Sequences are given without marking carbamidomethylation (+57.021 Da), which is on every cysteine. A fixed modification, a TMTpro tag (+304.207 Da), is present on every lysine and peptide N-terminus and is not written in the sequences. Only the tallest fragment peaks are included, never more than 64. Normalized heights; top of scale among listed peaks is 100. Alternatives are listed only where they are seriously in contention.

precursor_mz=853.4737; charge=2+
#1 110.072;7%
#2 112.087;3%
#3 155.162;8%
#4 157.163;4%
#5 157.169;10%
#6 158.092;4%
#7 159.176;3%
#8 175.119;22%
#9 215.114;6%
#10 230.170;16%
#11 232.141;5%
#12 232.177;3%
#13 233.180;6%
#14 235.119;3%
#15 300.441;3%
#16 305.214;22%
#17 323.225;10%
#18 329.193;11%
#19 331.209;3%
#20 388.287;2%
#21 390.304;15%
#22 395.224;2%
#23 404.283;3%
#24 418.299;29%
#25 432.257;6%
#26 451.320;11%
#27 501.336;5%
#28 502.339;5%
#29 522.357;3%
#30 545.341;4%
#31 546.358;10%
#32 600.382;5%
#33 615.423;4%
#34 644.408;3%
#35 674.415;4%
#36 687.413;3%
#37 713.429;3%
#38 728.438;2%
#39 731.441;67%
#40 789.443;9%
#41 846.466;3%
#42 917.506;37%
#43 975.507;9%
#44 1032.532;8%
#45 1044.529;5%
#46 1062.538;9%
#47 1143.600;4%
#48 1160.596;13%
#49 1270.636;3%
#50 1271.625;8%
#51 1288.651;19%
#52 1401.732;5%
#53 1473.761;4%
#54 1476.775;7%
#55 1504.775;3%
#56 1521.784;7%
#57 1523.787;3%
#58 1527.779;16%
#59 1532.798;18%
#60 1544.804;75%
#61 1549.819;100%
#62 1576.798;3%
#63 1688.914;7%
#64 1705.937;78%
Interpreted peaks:
  1705.937 precursor
  731.441 y7
  917.506 y9
  418.299 b1
  175.119 y1
  305.214 cleaved tag
  1288.651 y12
  390.304 a1
  1160.596 y11
  546.358 b2
  789.443 b4
  975.507 b6
  1062.538 b7
  1271.625 y12-NH3
  1032.532 y10
  432.257 y4
  215.114 y2-NH3
  232.141 y2
  1044.529 b7-H2O
  158.092 y1-NH3
  545.341 y5
  1143.600 b8-H2O
  674.415 b3
  331.209 y3
  112.087 imm(R-NH3)
  1270.636 y12-H2O
  846.466 y8
  713.429 y7-H2O
  644.408 y6
Putative IDs:
1. IQQDADSVITVGR | 99%
Monoisotopic mass: 1704.9331 Da; Precursor error: -0.1 ppm; Backbone bonds with an ion: 12 of 12; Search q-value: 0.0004; Species: Homo sapiens; Order not fixed by the main ion series: none

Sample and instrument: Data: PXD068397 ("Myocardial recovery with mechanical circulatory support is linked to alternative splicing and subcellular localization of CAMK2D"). In terms of species, the sample is from Homo sapiens. Cleaved with trypsin. The instrument was Q Exactive HF-X. The software merged each recognised isotope cluster into one peak at charge 1.